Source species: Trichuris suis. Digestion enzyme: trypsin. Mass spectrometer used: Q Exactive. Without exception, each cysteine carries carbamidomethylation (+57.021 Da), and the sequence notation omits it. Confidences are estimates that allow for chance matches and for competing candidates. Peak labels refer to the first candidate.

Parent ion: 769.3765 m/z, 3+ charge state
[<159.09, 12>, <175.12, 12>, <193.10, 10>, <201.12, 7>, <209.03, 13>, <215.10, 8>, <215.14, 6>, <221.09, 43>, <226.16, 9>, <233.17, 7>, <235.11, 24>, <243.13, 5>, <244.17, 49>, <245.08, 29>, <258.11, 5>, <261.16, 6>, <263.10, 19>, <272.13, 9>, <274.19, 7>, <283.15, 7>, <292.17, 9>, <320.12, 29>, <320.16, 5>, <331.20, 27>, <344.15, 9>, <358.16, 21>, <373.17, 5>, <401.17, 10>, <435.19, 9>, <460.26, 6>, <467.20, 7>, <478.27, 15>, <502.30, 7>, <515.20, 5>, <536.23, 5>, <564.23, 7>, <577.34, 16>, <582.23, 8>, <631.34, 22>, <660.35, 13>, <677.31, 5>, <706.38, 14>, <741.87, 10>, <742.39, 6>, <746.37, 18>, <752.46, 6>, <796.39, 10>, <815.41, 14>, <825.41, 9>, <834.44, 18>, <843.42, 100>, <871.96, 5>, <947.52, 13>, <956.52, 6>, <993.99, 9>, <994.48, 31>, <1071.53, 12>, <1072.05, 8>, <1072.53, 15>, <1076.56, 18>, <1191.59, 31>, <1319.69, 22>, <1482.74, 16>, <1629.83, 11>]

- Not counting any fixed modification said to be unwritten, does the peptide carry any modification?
  Modifications to report: none.

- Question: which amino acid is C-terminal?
  Lysine (K)

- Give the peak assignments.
  244.17 → y2
331.20 → y3
478.27 → y4
577.34 → y5
706.38 → y6
834.44 → y7
947.52 → y8
1076.56 → y9
1191.59 → y10
1319.69 → y11
660.35 → y11^2+
1482.74 → y12
741.87 → y12^2+
1629.83 → y13
815.41 → y13^2+
871.96 → y14^2+
993.99 → y16^2+
1072.05 → y18^2+
221.09 → b2
320.16 → b3
435.19 → b4
564.23 → b5
677.31 → b6
226.16 → y2-18
460.26 → y4-18
1071.53 → b18-18^2+
193.10 → a2
292.17 → a3
536.23 → a5
215.10 → int(VD)
215.14 → int(EI-28)
233.17 → int(IF-28)
235.11 → int(FS)
243.13 → int(EI)
245.08 → int(DE)
258.11 → int(QE)
261.16 → int(IF)
272.13 → int(GVD)
344.15 → int(VDE)
358.16 → int(DEI)
373.17 → int(KDE)
401.17 → int(GVDE)

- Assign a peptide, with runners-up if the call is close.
  YGVDEIFYKDELQEVFSPK, 99%

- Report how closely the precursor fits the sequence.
  The m/z should be 769.3791 in theory, so the error is -3.4 ppm.

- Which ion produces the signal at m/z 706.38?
  The peak at m/z 706.38 is y6: the last 6 residues (EVFSPK), charge 1+.